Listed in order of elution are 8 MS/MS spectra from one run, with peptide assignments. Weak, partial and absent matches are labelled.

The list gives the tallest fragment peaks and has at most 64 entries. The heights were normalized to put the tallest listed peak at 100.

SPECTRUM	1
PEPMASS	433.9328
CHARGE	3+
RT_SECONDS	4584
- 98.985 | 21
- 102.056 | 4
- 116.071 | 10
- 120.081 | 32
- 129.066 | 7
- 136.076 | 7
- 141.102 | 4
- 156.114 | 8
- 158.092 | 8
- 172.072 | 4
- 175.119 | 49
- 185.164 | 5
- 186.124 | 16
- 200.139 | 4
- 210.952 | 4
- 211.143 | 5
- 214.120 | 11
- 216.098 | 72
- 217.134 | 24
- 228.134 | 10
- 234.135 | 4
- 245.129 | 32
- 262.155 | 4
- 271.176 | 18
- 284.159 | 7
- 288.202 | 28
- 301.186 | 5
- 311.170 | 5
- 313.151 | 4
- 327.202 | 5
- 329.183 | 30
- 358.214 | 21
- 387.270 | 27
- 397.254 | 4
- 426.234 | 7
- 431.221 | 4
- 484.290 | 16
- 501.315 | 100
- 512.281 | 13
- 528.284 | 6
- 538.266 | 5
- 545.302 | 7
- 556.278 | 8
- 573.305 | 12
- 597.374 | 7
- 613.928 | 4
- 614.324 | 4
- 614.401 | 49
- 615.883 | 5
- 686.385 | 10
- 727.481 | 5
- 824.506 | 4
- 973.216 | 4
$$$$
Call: TNIPFLLNVLR
Match confidence: secure, 99%
Runners-up: none
Peak identities:
| m/z | ion |
|---|---|
| 175.119 | y1 +R |
| 288.202 | y2 +L |
| 387.270 | y3 +V |
| 501.315 | y4 +N |
| 614.401 | y5 +L |
| 727.481 | y6 +L |
| 216.098 | b2 +TN |
| 329.183 | b3 +I |
| 426.234 | b4 +P |
| 573.305 | b5 +F |
| 686.385 | b6 +L |
| 158.092 | y1-NH3 |
| 271.176 | y2-NH3 |
| 484.290 | y4-NH3 |
| 597.374 | y5-NH3 |
| 311.170 | b3-H2O |
| 556.278 | b5-NH3 |
| 301.186 | a3 |
| 186.124 | internal NV-CO |
| 200.139 | internal NI-CO |
| 211.143 | internal IP |
| 214.120 | internal NV |
| 217.134 | internal PF-CO |
| 228.134 | internal NI |
| 245.129 | internal PF |
| 327.202 | internal LNV |
| 358.214 | internal IPF |
| 120.081 | immonium F |

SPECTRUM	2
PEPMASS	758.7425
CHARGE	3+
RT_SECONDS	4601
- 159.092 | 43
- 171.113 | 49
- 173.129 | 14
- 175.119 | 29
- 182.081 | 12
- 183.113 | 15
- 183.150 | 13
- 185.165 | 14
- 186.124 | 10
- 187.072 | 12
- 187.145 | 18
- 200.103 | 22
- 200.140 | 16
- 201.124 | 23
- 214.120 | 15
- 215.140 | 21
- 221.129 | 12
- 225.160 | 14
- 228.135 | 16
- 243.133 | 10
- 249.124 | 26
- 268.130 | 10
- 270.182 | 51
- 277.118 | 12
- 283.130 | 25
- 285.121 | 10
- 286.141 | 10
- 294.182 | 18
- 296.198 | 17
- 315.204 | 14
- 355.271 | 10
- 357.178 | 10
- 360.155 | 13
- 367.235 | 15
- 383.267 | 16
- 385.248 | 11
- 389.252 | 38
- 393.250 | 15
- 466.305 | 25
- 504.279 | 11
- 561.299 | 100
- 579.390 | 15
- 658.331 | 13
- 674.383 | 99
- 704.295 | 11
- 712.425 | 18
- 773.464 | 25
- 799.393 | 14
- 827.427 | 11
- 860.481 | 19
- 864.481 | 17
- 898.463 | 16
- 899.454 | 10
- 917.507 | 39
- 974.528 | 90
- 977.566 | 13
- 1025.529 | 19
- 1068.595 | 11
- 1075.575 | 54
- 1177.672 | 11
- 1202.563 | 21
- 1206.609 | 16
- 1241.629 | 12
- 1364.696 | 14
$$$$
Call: VAVLTIDPTSAMTGGSVLGDLTR
Match confidence: secure, 99%
Runners-up: none
Peak identities:
| m/z | ion |
|---|---|
| 175.119 | y1 +R |
| 389.252 | y3 +LT |
| 504.279 | y4 +D |
| 561.299 | y5 +G |
| 674.383 | y6 +L |
| 860.481 | y8 +SV |
| 917.507 | y9 +G |
| 974.528 | y10 +G |
| 1075.575 | y11 +T |
| 1206.609 | y12 +M |
| 1364.696 | y14 +SA |
| 171.113 | b2 +VA |
| 270.182 | b3 +V |
| 383.267 | b4 +L |
| 712.425 | b7 +TID |
| 1068.595 | b11 |
| 186.124 | y3-H2O++ |
| 466.305 | b5-H2O |
| 579.390 | b6-H2O |
| 355.271 | a4 |
| 187.145 | internal LT-CO |
| 215.140 | internal LT |
| 268.130 | internal PTS-H2O |
| 286.141 | internal PTS |
| 357.178 | internal PTSA |
| 385.248 | internal AVLT |

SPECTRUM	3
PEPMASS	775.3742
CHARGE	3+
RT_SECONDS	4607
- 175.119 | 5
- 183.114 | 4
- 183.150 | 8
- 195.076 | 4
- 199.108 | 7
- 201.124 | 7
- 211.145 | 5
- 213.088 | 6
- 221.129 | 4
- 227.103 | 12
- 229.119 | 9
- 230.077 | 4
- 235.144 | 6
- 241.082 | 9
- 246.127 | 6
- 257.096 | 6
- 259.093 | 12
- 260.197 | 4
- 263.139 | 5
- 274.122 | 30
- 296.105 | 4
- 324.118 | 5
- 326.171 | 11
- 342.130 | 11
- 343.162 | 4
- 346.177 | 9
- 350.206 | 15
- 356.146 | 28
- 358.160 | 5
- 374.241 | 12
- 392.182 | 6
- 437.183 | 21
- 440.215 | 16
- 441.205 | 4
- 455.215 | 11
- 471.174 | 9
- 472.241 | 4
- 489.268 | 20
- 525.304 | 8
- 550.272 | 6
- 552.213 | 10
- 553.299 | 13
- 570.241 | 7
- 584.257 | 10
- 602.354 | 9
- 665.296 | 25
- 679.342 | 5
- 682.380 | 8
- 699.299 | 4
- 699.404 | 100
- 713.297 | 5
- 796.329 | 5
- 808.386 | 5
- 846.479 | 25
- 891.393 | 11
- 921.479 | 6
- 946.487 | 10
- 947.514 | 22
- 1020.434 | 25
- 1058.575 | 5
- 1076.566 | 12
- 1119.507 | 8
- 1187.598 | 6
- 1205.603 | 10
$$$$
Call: LC[+57.0215]YLDPEEVEETFPIDNLK
Match confidence: secure, 99%
Runners-up: none
Peak identities:
| m/z | ion |
|---|---|
| 260.197 | y2 +LK |
| 374.241 | y3 +N |
| 489.268 | y4 +D |
| 602.354 | y5 +I |
| 699.404 | y6 +P |
| 350.206 | y6++ |
| 846.479 | y7 +F |
| 947.514 | y8 +T |
| 1076.566 | y9 +E |
| 1205.603 | y10 +E |
| 274.122 | b2 +LC[+57.0215] |
| 437.183 | b3 +Y |
| 550.272 | b4 +L |
| 665.296 | b5 +D |
| 891.393 | b7 +PE |
| 1020.434 | b8 +E |
| 1119.507 | b9 +V |
| 472.241 | y4-NH3 |
| 682.380 | y6-NH3 |
| 1187.598 | y10-H2O |
| 246.127 | a2 |
| 183.150 | internal PI-CO |
| 199.108 | internal PE-CO |
| 201.124 | internal LD-CO |
| 211.145 | internal PI |
| 213.088 | internal DP |
| 227.103 | internal PE |
| 229.119 | internal LD |
| 230.077 | internal DN |
| 241.082 | internal EE-H2O |
| 259.093 | internal EE |
| 324.118 | internal DPE-H2O |
| 326.171 | internal LDP |
| 342.130 | internal DPE |
| 343.162 | internal IDN |
| 346.177 | internal TFP |
| 356.146 | internal PEE |
| 358.160 | internal EEV |
| 392.182 | internal YLD |
| 440.215 | internal PIDN |
| 455.215 | internal LDPE |
| 471.174 | internal DPEE |
| 552.213 | internal C[+57.0215]YLD |
| 553.299 | internal PIDNL |
| 584.257 | internal PEEVE |
| 713.297 | internal PEEVEE |

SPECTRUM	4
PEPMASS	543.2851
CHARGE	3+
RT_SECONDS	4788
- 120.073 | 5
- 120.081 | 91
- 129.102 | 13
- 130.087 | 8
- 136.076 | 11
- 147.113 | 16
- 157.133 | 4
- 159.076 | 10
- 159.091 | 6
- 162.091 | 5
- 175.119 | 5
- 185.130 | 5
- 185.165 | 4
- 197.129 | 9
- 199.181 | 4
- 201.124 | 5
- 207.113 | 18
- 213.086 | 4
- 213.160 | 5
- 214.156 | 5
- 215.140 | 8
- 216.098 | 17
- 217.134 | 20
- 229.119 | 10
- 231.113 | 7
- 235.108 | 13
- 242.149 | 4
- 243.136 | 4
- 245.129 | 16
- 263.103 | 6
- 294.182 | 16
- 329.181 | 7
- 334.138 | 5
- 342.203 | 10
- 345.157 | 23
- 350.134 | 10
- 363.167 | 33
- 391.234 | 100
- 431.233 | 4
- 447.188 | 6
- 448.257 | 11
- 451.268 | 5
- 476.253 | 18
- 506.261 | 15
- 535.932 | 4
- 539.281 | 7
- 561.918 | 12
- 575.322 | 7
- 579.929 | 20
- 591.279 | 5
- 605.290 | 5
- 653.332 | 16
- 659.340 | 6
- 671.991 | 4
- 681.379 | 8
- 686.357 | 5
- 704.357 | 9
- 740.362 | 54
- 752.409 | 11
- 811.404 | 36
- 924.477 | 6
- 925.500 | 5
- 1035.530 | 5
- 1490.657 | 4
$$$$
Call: FSQIVELASFDPFK
Match confidence: secure, 99%
Runners-up: none
Peak identities:
| m/z | ion |
|---|---|
| 147.113 | y1 +K |
| 294.182 | y2 +F |
| 391.234 | y3 +P |
| 506.261 | y4 +D |
| 653.332 | y5 +F |
| 740.362 | y6 +S |
| 811.404 | y7 +A |
| 924.477 | y8 +L |
| 235.108 | b2 +FS |
| 363.167 | b3 +Q |
| 476.253 | b4 +I |
| 575.322 | b5 +V |
| 704.357 | b6 +E |
| 129.102 | y1-H2O |
| 130.087 | y1-NH3 |
| 1035.530 | y9-H2O |
| 345.157 | b3-H2O |
| 686.357 | b6-H2O |
| 207.113 | a2 |
| 448.257 | a4 |
| 157.133 | internal LA-CO |
| 159.076 | internal AS |
| 185.130 | internal LA |
| 185.165 | internal IV-CO |
| 201.124 | internal VE-CO |
| 213.086 | internal DP |
| 213.160 | internal IV |
| 214.156 | internal QI-CO |
| 215.140 | internal EL-CO |
| 216.098 | internal SQ |
| 217.134 | internal PF-CO |
| 229.119 | internal VE |
| 242.149 | internal QI |
| 243.136 | internal EL |
| 245.129 | internal PF |
| 263.103 | internal FD |
| 329.181 | internal SQI |
| 342.203 | internal IVE |
| 350.134 | internal SFD |
| 447.188 | internal SFDP |
| 120.081 | immonium F |

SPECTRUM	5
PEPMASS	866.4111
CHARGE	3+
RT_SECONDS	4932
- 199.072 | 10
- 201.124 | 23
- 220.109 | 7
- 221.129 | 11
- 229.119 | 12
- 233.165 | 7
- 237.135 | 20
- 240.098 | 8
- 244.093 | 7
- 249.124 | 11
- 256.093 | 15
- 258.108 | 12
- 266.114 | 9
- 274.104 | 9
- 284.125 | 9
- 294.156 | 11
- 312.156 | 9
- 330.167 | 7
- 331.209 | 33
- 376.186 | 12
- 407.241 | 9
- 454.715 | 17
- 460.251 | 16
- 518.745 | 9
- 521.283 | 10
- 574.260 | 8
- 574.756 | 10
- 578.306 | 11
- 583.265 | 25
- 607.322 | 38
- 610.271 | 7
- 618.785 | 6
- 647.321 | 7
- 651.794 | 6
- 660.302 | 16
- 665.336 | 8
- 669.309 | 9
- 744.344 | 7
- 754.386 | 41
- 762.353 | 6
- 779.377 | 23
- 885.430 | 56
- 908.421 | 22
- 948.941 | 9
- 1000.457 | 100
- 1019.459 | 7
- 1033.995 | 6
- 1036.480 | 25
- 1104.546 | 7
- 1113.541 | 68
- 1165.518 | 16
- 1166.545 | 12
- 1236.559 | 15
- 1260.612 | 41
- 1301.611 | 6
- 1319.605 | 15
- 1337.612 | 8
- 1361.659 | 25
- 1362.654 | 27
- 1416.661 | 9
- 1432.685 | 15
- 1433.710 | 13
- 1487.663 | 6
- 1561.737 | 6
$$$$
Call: VHGLNGSNEQEATFLDMFFEGVR
Match confidence: secure, 99%
Runners-up: none
Peak identities:
| m/z | ion |
|---|---|
| 331.209 | y3 +GVR |
| 460.251 | y4 +E |
| 607.322 | y5 +F |
| 754.386 | y6 +F |
| 885.430 | y7 +M |
| 1000.457 | y8 +D |
| 1113.541 | y9 +L |
| 1260.612 | y10 +F |
| 1361.659 | y11 +T |
| 1432.685 | y12 +A |
| 1561.737 | y13 +E |
| 237.135 | b2 +VH |
| 294.156 | b3 +G |
| 407.241 | b4 +L |
| 521.283 | b5 +N |
| 578.306 | b6 +G |
| 665.336 | b7 +S |
| 779.377 | b8 +N |
| 908.421 | b9 +E |
| 454.715 | b9++ |
| 1036.480 | b10 +Q |
| 518.745 | b10++ |
| 1165.518 | b11 +E |
| 583.265 | b11++ |
| 1236.559 | b12 +A |
| 618.785 | b12++ |
| 1337.612 | b13 +T |
| 669.309 | b13++ |
| 647.321 | b7-H2O |
| 762.353 | b8-NH3 |
| 1019.459 | b10-NH3 |
| 574.260 | b11-H2O++ |
| 574.756 | b11-NH3++ |
| 610.271 | b12-NH3++ |
| 1319.605 | b13-H2O |
| 660.302 | b13-H2O++ |
| 201.124 | internal LD-CO |
| 221.129 | internal TF-CO |
| 229.119 | internal LD |
| 240.098 | internal EQ-H2O |
| 244.093 | internal NE |
| 249.124 | internal TF |
| 258.108 | internal EQ |
| 376.186 | internal FLD |
| 1362.654 | y11 isotope |

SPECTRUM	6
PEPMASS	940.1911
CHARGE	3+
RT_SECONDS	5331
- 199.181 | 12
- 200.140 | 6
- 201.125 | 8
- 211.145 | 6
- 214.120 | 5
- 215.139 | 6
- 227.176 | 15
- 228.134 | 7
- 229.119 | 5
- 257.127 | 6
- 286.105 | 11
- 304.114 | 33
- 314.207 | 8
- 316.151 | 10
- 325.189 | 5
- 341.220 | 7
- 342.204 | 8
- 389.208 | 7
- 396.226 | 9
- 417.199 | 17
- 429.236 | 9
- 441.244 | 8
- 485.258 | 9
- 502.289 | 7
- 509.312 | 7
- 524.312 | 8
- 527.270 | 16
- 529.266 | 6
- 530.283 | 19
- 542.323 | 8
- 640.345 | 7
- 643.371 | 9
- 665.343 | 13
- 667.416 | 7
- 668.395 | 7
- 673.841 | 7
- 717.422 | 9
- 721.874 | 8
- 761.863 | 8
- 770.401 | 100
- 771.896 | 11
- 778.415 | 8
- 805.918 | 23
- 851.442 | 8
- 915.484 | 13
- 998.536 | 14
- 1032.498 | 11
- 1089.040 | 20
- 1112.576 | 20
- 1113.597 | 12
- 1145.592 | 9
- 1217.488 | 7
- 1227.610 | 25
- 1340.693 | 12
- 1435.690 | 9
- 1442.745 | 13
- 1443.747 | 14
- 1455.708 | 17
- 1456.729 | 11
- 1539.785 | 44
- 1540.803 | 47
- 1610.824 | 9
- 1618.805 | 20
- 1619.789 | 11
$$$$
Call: AAANILIDSILLAPPTSELHIFQGSAR
Match confidence: probable, 90%
Runners-up: none
Peak identities:
| m/z | ion |
|---|---|
| 665.343 | y6 |
| 778.415 | y7 +I |
| 915.484 | y8 +H |
| 1442.745 | y13 |
| 721.874 | y13++ |
| 1539.785 | y14 +P |
| 770.401 | y14++ |
| 1610.824 | y15 +A |
| 805.918 | y15++ |
| 214.120 | b3 +AAA |
| 441.244 | b5 +NI |
| 667.416 | b7 +LI |
| 1227.610 | y11-NH3 |
| 257.127 | internal AAN |
| 314.207 | internal SIL |
| 316.151 | internal IDS |
| 341.220 | internal NIL |
| 342.204 | internal LID |
| 429.236 | internal LIDS |
| 1443.747 | y13 isotope |
Looks chimeric with: TSDLLLLMSNLYDIDNGSLTLSHQR, charge 3, m/z 940.48; its peaks: b3 304.114, b4 417.199, y4 527.270, b5 530.283, b6 643.371, y9 998.536, y10 1112.576, y12 1340.693

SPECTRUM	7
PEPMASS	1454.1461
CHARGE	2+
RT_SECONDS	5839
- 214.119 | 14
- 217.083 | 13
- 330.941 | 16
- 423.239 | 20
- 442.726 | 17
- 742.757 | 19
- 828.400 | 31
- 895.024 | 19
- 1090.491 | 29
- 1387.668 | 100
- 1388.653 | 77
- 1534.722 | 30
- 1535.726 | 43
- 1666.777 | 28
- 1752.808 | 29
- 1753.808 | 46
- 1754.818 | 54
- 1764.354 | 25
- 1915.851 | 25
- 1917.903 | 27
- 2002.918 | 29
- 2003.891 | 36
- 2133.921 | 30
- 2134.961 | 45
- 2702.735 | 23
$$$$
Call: TLSEEDVMSYSMFPTVFDEFETFR
Match confidence: probable, 90%
Runners-up: none
Peak identities:
| m/z | ion |
|---|---|
| 423.239 | y3 +TFR |
| 828.400 | y6 +EFE |
| 1090.491 | y8 +FD |
| 1387.668 | y11 +PTV |
| 1534.722 | y12 +F |
| 1752.808 | y14 +SM |
| 1915.851 | y15 +Y |
| 2002.918 | y16 +S |
| 2133.921 | y17 +M |
| 1535.726 | y12 isotope |
| 1753.808 | y14 isotope |
| 1754.818 | y14 2nd isotope |

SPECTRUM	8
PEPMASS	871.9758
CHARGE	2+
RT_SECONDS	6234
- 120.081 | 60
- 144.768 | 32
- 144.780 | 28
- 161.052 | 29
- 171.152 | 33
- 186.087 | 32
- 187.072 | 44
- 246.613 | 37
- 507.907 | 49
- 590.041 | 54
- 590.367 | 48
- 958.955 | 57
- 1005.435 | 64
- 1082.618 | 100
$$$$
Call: GEFDLVDTVLHTLGVK
Match confidence: uncertain, 60%
Runners-up: none
Peak identities:
| m/z | ion |
|---|---|
| 1082.618 | y10 |
| 187.072 | b2 +GE |
| 120.081 | immonium F |

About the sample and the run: Protein cleavage by trypsin. Frag. method: HCD.